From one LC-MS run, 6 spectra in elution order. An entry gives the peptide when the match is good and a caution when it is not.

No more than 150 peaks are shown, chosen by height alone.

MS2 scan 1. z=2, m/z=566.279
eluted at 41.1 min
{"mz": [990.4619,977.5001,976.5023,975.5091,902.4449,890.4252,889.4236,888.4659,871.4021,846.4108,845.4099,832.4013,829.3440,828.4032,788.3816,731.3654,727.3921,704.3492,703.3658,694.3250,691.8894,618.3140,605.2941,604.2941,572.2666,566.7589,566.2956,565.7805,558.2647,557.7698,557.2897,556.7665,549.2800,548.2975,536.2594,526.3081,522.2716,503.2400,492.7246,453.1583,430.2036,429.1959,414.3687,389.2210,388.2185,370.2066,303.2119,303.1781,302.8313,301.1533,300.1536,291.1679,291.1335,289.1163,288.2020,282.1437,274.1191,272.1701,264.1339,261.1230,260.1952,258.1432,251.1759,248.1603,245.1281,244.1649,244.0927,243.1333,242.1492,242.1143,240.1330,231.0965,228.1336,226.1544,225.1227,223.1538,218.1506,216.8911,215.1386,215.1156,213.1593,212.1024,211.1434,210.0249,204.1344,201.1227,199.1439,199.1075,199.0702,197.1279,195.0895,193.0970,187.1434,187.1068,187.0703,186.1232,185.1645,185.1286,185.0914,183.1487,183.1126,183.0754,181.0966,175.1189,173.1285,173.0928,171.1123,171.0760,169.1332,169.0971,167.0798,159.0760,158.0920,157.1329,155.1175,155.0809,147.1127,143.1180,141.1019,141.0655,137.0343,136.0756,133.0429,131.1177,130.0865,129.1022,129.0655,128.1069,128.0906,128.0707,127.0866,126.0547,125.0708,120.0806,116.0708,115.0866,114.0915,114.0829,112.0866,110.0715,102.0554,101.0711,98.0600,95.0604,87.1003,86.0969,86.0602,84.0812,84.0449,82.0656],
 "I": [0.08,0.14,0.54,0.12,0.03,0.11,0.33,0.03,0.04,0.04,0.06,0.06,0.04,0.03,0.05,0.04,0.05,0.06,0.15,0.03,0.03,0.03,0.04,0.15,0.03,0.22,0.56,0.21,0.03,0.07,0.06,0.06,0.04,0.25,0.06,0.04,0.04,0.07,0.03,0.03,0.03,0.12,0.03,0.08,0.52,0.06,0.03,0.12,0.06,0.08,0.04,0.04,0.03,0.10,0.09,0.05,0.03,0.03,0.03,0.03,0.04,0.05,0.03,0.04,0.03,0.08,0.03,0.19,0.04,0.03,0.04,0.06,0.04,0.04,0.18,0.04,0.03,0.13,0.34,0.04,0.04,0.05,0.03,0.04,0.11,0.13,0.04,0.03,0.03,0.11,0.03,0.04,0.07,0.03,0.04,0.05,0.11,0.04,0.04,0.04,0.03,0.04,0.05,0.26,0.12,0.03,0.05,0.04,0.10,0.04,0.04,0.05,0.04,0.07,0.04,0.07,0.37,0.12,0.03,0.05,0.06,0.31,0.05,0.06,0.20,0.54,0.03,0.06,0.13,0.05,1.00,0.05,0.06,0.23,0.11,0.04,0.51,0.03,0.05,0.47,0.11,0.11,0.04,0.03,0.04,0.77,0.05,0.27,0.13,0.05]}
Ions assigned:
- 147.1127: y1 +K
- 204.1344: y2 +G
- 291.1679: y3 +S
- 388.2185: y4 +P
- 503.2400: y5 +D
- 604.2941: y6 +T
- 703.3658: y7 +V
- 832.4013: y8 +E
- 889.4236: y9 +G
- 990.4619: y10 +T
- 243.1333: b2 +(+42.01)-VT
- 300.1536: b3 +G
- 429.1959: b4 +E
- 129.1022: y1-H2O
- 130.0865: y1-NH3
- 186.1232: y2-H2O
- 187.1068: y2-NH3
- 370.2066: y4-H2O
- 871.4021: y9-H2O
- 225.1227: b2-H2O
- 282.1437: b3-H2O
- 114.0915: a1
- 215.1386: a2
- 557.7698: prec-NH3++
- 242.1143: internal-PSG
- 84.0449: immonium E-H2O
- 84.0812: immonium K-NH3
- 102.0554: immonium E
- 389.2210: y4 isotope
- 430.2036: b4 isotope
- 605.2941: y6 isotope
- 890.4252: y9 isotope
Putative IDs:
  (+42.01)-VTGEVTDPSGK, 0.90

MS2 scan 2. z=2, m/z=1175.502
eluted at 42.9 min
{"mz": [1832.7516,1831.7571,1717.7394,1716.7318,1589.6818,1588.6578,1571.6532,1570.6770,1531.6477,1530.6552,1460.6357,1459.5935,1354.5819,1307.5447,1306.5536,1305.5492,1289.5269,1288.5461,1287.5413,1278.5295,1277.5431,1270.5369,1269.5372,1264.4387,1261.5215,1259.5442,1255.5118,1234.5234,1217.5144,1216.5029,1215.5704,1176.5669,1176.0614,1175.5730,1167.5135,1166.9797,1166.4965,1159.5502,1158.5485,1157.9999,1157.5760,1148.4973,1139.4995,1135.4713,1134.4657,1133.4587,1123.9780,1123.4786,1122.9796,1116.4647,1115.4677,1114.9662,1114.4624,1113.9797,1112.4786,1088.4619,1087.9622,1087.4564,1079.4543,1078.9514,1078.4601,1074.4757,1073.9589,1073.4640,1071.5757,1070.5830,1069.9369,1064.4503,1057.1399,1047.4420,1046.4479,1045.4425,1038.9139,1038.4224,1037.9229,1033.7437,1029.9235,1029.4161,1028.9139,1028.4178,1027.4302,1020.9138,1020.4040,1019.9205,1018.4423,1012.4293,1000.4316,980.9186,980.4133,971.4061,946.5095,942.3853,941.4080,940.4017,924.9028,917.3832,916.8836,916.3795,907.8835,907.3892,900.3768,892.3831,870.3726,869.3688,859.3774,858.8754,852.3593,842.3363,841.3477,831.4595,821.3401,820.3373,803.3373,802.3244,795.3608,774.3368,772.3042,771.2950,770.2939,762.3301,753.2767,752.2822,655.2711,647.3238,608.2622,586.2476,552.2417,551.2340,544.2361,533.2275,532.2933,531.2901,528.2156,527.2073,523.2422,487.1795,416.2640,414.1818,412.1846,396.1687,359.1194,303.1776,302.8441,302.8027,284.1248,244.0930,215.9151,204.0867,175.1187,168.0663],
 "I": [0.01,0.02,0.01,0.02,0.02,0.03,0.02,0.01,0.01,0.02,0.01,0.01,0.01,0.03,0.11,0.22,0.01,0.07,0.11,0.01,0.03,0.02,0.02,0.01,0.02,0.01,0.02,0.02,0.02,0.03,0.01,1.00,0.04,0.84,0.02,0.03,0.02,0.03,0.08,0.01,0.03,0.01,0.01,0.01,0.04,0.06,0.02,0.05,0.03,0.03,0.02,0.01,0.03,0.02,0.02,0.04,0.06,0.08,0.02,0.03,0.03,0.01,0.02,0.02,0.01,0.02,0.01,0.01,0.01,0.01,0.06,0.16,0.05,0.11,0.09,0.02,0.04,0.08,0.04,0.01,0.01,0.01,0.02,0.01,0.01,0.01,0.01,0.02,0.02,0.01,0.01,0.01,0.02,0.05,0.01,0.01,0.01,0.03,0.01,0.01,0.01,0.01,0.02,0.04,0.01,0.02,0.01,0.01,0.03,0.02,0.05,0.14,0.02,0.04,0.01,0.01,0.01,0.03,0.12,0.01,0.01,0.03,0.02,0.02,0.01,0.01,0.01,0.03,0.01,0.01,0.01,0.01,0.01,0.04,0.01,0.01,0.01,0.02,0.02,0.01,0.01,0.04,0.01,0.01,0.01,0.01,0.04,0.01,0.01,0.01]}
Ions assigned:
- 762.3301: y7
- 1045.4425: y10 +PGE
- 1116.4647: y11 +A
- 1530.6552: y15
- 414.1818: b3 +EFH
- 551.2340: b4 +H
- 608.2622: b5 +G
- 820.3373: b7 +PD
- 1018.4423: b9 +PT
- 1133.4587: b10 +D
- 1234.5234: b11 +T
- 1305.5492: b12 +A
- 1588.6578: b15 +PGE
- 1716.7318: b16 +Q
- 858.8754: b16++
- 1831.7571: b17 +D
- 916.3795: b17++
- 980.4133: b18++ +Q
- 1037.9229: b19++ +D
- 1087.4564: b20++ +V
- 1122.9796: b21++ +A
- 1027.4302: y10-H2O
- 1028.4178: y10-NH3
- 396.1687: b3-H2O
- 533.2275: b4-H2O
- 802.3244: b7-H2O
- 1000.4316: b9-H2O
- 1216.5029: b11-H2O
- 1287.5413: b12-H2O
- 1570.6770: b15-H2O
- 907.3892: b17-H2O++
- 971.4061: b18-H2O++
- 1028.9139: b19-H2O++
- 1029.4161: b19-NH3++
- 1078.4601: b20-H2O++
- 1113.9797: b21-H2O++
- 1114.4624: b21-NH3++
- 523.2422: a4
- 1166.4965: prec-H2O++
- 1166.9797: prec-NH3++
- 244.0930: internal-QD
- 284.1248: internal-PGE
- 359.1194: internal-DQD
- 412.1846: internal-PGEQ
- 487.1795: internal-QDQD
- 527.2073: internal-PGEQD
- 655.2711: internal-PGEQDQ
- 528.2156: internal-PGEQD isotope
- 552.2417: b4 isotope
- 821.3401: b7 isotope
- 859.3774: b16++ isotope
- 907.8835: b17-H2O++ isotope
- 916.8836: b17++ isotope
- 917.3832: b17++ 2nd isotope
- 980.9186: b18++ isotope
- 1029.9235: b19-NH3++ isotope
- 1038.4224: b19++ isotope
- 1046.4479: y10 isotope
- 1047.4420: y10 2nd isotope
- 1087.9622: b20++ isotope
- 1088.4619: b20++ 2nd isotope
- 1114.9662: b21-NH3++ isotope
- 1115.4677: b21-NH3++ 2nd isotope
- 1123.4786: b21++ isotope
- 1123.9780: b21++ 2nd isotope
- 1134.4657: b10 isotope
- 1135.4713: b10 2nd isotope
- 1217.5144: b11-H2O isotope
- 1288.5461: b12-H2O isotope
- 1306.5536: b12 isotope
- 1531.6477: y15 isotope
- 1717.7394: b16 isotope
- 1832.7516: b17 isotope
Putative IDs:
  EFHHGPDPTDTAPGEQDQDVAS, 0.99

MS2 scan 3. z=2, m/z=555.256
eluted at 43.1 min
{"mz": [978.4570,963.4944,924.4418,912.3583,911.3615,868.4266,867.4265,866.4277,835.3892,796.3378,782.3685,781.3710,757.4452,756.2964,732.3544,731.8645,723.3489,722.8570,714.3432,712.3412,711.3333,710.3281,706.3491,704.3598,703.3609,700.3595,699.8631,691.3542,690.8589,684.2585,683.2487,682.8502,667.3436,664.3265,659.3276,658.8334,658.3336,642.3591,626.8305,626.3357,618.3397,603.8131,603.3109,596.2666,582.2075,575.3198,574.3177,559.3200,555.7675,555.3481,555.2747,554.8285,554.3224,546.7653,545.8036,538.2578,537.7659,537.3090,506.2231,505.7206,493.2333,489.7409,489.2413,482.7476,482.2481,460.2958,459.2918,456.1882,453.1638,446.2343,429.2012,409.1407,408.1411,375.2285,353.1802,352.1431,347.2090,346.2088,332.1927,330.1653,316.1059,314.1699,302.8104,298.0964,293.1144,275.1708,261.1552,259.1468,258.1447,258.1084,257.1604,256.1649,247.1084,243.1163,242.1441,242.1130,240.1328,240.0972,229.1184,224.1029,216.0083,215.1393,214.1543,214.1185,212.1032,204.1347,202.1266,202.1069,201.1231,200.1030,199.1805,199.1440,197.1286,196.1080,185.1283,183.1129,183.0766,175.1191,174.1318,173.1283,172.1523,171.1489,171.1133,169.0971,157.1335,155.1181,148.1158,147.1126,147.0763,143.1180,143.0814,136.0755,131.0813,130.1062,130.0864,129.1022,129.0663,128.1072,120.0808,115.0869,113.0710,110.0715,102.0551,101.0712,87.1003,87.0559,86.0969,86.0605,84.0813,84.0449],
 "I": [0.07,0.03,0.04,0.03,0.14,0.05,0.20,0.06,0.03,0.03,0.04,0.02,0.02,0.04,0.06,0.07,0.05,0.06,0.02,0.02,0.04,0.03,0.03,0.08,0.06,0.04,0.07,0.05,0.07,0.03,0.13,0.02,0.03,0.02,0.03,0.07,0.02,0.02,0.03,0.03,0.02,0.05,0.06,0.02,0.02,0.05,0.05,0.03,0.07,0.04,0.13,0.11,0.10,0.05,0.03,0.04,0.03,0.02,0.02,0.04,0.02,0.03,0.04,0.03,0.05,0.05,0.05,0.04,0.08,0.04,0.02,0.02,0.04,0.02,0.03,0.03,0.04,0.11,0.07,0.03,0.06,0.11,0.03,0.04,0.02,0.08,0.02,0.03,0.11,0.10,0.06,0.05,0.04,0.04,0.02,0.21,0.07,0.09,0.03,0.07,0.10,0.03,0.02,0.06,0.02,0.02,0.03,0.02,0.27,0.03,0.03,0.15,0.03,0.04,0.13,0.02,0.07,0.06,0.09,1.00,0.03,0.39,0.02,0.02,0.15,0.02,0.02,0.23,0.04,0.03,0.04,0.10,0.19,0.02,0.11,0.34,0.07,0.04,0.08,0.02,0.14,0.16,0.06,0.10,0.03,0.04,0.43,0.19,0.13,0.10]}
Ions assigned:
- 316.1059: y2 +C(+57.02)H
- 453.1638: y3 +H
- 582.2075: y4 +E
- 683.2487: y5 +T
- 796.3378: y6 +I
- 911.3615: y7 +D
- 456.1882: y7++
- 505.7206: y8++ +V
- 199.1440: b2 +VV
- 314.1699: b3 +D
- 298.0964: y2-H2O
- 171.1489: a2
- 84.0449: immonium E-H2O
- 86.0969: immonium L/I
- 102.0551: immonium E
- 110.0715: immonium H
- 87.1003: immonium L/I isotope
- 172.1523: a2 isotope
- 506.2231: y8++ isotope
- 912.3583: y7 isotope
Putative IDs:
  VVDITEHC(+57.02)H, 0.80

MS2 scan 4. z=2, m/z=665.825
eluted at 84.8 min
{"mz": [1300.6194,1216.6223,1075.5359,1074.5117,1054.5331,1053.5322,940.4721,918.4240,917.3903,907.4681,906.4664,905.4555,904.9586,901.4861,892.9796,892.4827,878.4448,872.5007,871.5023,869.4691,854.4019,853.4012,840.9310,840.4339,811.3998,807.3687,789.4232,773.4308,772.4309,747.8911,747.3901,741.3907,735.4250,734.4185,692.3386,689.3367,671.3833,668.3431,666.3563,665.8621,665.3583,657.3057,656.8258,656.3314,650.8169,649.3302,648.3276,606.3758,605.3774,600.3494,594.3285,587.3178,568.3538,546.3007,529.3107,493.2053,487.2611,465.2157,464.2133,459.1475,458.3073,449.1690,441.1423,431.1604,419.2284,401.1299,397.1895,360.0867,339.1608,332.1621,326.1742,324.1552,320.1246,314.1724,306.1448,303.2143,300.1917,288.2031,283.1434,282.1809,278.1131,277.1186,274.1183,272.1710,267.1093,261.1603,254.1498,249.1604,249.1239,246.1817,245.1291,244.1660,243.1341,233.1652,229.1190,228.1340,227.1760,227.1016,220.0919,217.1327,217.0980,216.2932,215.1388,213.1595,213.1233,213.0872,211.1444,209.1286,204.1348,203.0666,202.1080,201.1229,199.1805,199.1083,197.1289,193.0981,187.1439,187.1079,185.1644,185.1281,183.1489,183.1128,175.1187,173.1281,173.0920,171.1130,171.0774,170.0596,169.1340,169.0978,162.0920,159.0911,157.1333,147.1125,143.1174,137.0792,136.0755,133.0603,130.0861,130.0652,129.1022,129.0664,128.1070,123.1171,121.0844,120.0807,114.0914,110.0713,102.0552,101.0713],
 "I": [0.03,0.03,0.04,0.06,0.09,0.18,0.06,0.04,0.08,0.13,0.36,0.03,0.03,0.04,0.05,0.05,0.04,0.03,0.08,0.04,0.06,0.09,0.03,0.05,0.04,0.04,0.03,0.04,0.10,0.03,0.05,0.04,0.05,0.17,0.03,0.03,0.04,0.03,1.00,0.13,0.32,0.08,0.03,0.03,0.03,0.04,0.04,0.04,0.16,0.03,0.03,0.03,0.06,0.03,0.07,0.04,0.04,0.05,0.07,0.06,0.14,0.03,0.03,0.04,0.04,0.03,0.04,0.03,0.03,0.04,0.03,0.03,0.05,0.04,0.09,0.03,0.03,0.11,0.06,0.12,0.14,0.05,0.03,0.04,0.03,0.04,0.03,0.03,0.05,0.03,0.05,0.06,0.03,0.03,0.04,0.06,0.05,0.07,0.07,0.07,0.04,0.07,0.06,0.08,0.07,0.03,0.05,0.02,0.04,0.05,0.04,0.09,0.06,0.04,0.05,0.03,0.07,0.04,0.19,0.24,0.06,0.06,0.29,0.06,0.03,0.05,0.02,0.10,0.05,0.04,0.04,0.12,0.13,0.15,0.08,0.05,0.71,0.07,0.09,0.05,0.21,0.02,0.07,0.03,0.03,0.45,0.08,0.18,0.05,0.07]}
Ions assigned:
- 175.1187: y1 +R
- 288.2031: y2 +I
- 458.3073: y4 +GI
- 605.3774: y5 +F
- 734.4185: y6 +E
- 906.4664: y7 +D(+57.02)
- 1053.5322: y8 +F
- 278.1131: b3 +GGY
- 657.3057: prec-NH3++
- 449.1690: internal-FD(+57.02)E
- 102.0552: immonium E
- 120.0807: immonium F
- 136.0755: immonium Y
- 121.0844: immonium F isotope
- 137.0792: immonium Y isotope
- 606.3758: y5 isotope
- 735.4250: y6 isotope
- 907.4681: y7 isotope
- 1054.5331: y8 isotope
Putative IDs:
  GGYFD(+57.02)EFGIIR, 0.75

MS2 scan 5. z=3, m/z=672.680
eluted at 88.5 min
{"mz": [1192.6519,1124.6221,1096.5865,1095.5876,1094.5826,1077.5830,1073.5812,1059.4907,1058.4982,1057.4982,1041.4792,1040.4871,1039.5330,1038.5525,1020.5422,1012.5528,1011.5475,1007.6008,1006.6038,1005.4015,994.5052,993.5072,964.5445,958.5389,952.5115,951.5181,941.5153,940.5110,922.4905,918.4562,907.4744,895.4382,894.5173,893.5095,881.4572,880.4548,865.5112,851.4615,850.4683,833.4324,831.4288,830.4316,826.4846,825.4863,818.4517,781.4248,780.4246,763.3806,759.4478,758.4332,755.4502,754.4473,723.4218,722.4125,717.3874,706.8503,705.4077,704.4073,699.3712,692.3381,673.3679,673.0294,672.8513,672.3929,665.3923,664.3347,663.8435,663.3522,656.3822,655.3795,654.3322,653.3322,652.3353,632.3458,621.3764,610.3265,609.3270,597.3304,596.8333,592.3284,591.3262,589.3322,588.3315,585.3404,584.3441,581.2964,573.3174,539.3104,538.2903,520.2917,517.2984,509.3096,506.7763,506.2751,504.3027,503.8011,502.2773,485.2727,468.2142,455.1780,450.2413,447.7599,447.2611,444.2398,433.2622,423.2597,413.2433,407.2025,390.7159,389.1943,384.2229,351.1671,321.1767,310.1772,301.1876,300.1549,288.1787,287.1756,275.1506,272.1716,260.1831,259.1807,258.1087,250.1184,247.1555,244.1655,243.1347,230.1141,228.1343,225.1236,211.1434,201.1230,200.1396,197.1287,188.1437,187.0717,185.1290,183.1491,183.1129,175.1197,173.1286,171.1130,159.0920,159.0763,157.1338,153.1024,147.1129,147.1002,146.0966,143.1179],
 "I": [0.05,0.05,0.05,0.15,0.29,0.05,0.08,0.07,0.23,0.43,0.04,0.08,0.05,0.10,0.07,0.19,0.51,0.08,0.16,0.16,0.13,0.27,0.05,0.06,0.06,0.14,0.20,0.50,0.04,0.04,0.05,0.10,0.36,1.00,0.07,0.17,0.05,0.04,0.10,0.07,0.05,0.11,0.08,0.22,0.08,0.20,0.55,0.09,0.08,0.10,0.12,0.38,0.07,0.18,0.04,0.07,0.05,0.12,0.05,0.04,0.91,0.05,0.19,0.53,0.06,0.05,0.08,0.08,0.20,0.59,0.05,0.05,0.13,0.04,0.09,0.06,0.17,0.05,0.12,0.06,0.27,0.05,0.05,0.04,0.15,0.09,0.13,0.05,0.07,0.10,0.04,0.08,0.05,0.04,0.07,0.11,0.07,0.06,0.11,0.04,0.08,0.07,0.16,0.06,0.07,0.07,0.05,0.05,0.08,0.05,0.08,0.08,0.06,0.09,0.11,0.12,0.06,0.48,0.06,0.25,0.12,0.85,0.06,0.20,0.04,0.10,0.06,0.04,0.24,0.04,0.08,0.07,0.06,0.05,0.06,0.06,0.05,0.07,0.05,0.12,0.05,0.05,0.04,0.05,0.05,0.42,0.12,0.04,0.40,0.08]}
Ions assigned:
- 147.1129: y1 +K
- 310.1772: y2 +Y
- 423.2597: y3 +L
- 538.2903: y4 +D
- 609.3270: y5 +A
- 722.4125: y6 +L
- 850.4683: y7 +Q
- 951.5181: y8 +T
- 1038.5525: y9 +S
- 407.2025: b3 +(+42.01)-IHN
- 520.2917: b4 +L
- 591.3262: b5 +A
- 704.4073: b6 +L
- 818.4517: b7 +N
- 833.4324: y7-NH3
- 1020.5422: y9-H2O
- 275.1506: b2-H2O
- 389.1943: b3-H2O
- 502.2773: b4-H2O
- 573.3174: b5-H2O
- 592.3284: b5 isotope
- 610.3265: y5 isotope
- 705.4077: b6 isotope
- 723.4218: y6 isotope
Putative IDs:
  (+42.01)-IHNLALNC(+57.02)STQLADLYK, 0.40

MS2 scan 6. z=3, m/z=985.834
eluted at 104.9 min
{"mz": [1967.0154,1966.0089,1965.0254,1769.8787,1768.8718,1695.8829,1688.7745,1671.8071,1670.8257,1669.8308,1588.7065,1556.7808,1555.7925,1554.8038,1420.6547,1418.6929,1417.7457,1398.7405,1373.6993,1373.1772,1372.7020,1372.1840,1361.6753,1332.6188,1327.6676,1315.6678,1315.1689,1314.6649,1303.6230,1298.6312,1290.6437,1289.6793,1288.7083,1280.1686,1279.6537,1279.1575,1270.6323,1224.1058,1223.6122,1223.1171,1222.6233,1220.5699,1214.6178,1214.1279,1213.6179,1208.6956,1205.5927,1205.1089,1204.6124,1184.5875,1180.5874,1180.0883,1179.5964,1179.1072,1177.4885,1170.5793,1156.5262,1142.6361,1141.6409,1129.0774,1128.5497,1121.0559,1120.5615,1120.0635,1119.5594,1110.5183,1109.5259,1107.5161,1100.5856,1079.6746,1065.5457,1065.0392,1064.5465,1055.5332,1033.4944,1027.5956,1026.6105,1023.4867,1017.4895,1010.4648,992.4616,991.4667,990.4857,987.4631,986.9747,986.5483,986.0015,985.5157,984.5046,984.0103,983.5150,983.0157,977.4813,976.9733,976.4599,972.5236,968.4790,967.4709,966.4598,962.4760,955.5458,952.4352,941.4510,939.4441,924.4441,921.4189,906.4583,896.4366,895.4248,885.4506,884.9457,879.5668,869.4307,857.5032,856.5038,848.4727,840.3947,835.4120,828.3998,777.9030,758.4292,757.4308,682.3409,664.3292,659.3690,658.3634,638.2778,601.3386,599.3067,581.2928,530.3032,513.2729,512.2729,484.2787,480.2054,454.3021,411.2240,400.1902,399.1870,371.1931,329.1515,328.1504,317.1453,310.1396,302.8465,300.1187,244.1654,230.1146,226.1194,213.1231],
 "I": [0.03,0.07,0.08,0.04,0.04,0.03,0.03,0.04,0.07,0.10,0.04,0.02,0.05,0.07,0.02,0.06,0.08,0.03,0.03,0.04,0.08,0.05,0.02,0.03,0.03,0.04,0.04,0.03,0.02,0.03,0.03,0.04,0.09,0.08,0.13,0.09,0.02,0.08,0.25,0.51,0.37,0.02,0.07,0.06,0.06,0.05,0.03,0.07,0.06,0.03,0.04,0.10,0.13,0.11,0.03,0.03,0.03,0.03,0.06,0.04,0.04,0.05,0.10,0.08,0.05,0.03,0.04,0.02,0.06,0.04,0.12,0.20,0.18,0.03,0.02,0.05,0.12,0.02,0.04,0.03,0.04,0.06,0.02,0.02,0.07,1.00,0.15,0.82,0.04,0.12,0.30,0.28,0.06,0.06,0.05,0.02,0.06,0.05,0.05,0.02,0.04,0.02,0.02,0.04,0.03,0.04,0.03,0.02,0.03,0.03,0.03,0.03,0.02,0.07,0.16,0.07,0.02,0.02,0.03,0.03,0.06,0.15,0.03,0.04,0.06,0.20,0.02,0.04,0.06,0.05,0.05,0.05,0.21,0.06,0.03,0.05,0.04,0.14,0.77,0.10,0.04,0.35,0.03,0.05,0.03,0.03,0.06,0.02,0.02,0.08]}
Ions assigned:
- 530.3032: y6
- 601.3386: y7 +A
- 658.3634: y8 +G
- 757.4308: y9 +V
- 856.5038: y10 +V
- 1026.6105: y12 +AV
- 1141.6409: y13 +D
- 1288.7083: y14 +F
- 1417.7457: y15 +E
- 1554.8038: y16 +H
- 777.9030: y16++
- 1669.8308: y17 +D
- 835.4120: y17++
- 1768.8718: y18 +V
- 884.9457: y18++
- 1965.0254: y20 +PV
- 983.0157: y20++
- 1064.5465: y21++ +Y
- 1179.1072: y23++ +TQ
- 1222.6233: y24++ +S
- 1279.1575: y25++ +I
- 1314.6649: y26++ +A
- 1372.1840: y27++ +D
- 213.1231: b2 +(+26.02)-VS
- 328.1504: b3 +D
- 399.1870: b4 +A
- 512.2729: b5 +I
- 599.3067: b6 +S
- 828.3998: b8 +TQ
- 991.4667: b9 +Y
- 1213.6179: b23++
- 1270.6323: b25++ +GG
- 1055.5332: y21-H2O++
- 1119.5594: y22-H2O++
- 1120.0635: y22-NH3++
- 310.1396: b3-H2O
- 581.2928: b6-H2O
- 682.3409: b7-H2O
- 1170.5793: b11-NH3
- 1204.6124: b23-H2O++
- 371.1931: a4
- 484.2787: a5
- 230.1146: internal-TQ
- 317.1453: internal-STQ
- 411.2240: internal-PVVD
- 329.1515: b3 isotope
- 400.1902: b4 isotope
- 513.2729: b5 isotope
- 659.3690: y8 isotope
- 758.4292: y9 isotope
- 857.5032: y10 isotope
- 885.4506: y18++ isotope
- 983.5150: y20++ isotope
- 984.0103: y20++ 2nd isotope
- 984.5046: y20++ 3rd isotope
- 992.4616: b9 isotope
- 1065.0392: y21++ isotope
- 1065.5457: y21++ 2nd isotope
- 1120.5615: y22-NH3++ isotope
- 1121.0559: y22-NH3++ 2nd isotope
- 1142.6361: y13 isotope
- 1205.1089: b23-H2O++ isotope
- 1214.1279: b23++ isotope
- 1223.1171: y24++ isotope
- 1223.6122: y24++ 2nd isotope
- 1224.1058: y24++ 3rd isotope
- 1279.6537: y25++ isotope
- 1315.1689: y26++ isotope
- 1315.6678: y26++ 2nd isotope
- 1670.8257: y17 isotope
- 1769.8787: y18 isotope
Putative IDs:
  (+26.02)-VSDAISTQYPVVDHEFDAVVVGAGGAGLR, 0.90

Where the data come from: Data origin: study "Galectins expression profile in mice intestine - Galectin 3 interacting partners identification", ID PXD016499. The sample was sourced from Mus musculus. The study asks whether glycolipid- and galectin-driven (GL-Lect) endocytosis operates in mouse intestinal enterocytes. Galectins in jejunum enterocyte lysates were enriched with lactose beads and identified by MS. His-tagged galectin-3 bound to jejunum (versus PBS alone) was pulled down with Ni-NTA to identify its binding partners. Protein digestion was performed with trypsin. The technique used to fragment the peptides was HCD.